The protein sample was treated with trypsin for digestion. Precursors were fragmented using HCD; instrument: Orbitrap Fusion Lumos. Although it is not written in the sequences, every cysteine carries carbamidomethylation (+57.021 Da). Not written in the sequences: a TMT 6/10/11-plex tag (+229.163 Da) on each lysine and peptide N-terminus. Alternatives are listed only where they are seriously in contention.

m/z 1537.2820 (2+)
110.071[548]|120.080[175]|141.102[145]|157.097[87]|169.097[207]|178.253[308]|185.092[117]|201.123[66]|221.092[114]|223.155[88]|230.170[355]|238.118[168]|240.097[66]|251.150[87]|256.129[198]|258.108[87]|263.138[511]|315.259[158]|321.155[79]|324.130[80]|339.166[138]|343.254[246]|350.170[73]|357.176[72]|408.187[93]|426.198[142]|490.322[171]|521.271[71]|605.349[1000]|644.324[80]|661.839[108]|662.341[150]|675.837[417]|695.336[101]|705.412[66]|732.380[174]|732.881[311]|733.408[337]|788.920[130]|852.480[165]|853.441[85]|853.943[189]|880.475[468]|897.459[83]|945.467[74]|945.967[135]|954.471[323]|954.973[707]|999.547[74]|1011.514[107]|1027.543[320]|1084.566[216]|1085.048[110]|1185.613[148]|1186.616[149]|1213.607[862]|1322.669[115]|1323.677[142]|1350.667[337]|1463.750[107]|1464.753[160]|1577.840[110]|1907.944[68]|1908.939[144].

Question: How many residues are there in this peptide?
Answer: 25 residues.

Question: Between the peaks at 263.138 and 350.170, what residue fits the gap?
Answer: They sit 87.032 apart, and that matches serine (S) (residue mass 87.032).

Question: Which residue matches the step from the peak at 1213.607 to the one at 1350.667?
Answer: Taking the difference yields 137.060, in agreement with histidine (H), residue mass 137.059.

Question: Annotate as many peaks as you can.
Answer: 263.138 -> y2 +PF, 350.170 -> y3 +S, 343.254 -> b1 +L, 490.322 -> b2 +F, 605.349 -> b3 +D, 733.408 -> b4 +Q, 880.475 -> b5 +F, 1027.543 -> b6 +F, 1084.566 -> b7 +G, 1213.607 -> b8 +E, 1350.667 -> b9 +H, 1463.750 -> b10 +L, 853.441 -> b12 2+ +LE, 1907.944 -> b14 +SD, 954.471 -> b14 2+, 945.467 -> b14-H2O 2+, 315.259 -> a1, 705.412 -> a4, 852.480 -> a5, 999.547 -> a6, 1185.613 -> a8, 1322.669 -> a9, 141.102 -> internal PA-CO, 157.097 -> internal SP-CO, 169.097 -> internal PA, 185.092 -> internal SP, 201.123 -> internal SL, 223.155 -> internal HL-CO, 238.118 -> internal PAS-H2O, 251.150 -> internal HL, 256.129 -> internal PAS, 324.130 -> internal GEH, 357.176 -> internal PAST, 110.071 -> immonium H, 120.080 -> immonium F, 230.170 -> whole tag, 945.967 -> b14-H2O 2+ isotope, 954.973 -> b14 2+ isotope, 1186.616 -> a8 isotope, 1323.677 -> a9 isotope, 1464.753 -> b10 isotope, 1908.939 -> b14 isotope

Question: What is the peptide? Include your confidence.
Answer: LFDQFFGEHLLESDLFPASTSLSPF - fairly high

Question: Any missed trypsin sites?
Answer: Count: 0.